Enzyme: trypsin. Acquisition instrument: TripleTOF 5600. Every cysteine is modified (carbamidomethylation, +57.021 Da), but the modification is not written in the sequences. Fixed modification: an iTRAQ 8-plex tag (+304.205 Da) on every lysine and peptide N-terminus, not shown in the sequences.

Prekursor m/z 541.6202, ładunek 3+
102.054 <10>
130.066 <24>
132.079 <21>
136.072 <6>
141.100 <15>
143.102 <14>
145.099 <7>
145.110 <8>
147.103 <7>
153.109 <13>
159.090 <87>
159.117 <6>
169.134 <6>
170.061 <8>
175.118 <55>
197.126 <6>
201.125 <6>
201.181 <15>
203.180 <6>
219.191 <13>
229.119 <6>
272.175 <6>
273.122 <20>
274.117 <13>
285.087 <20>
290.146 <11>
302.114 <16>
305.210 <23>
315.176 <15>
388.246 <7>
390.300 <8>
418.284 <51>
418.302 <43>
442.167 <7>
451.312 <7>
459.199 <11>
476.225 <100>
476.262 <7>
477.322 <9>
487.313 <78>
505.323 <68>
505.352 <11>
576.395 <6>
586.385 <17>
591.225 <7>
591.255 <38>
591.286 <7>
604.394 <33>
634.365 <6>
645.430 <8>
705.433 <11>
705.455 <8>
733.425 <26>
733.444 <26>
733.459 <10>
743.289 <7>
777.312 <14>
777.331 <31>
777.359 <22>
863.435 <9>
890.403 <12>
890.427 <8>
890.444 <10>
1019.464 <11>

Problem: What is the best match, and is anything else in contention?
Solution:
- LSVEIWDWDR	0.99

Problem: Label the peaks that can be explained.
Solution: 102.054 is immonium E; 159.090 is immonium W; 175.118 is y1; 201.125 is int VE-CO; 229.119 is int VE; 273.122 is y2-NH3; 274.117 is int WD-CO; 290.146 is y2; 302.114 is int WD; 390.300 is a1; 418.302 is b1; 459.199 is y3-NH3; 476.225 is y3; 487.313 is b2-H2O; 505.323 is b2; 576.395 is a3; 586.385 is b3-H2O; 591.255 is y4; 604.394 is b3; 733.444 is b4; 777.331 is y5; 890.427 is y6; 1019.464 is y7

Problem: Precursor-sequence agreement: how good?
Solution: By calculation the m/z is 541.6208, which means an error of -1.2 ppm.

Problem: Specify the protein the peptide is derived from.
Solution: Protein kinase C (PRKCA, A0ABI7X0T1), residues 336 to 345.

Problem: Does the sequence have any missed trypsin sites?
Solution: Zero missed sites.

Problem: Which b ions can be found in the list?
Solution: b1, b2, b3 and b4.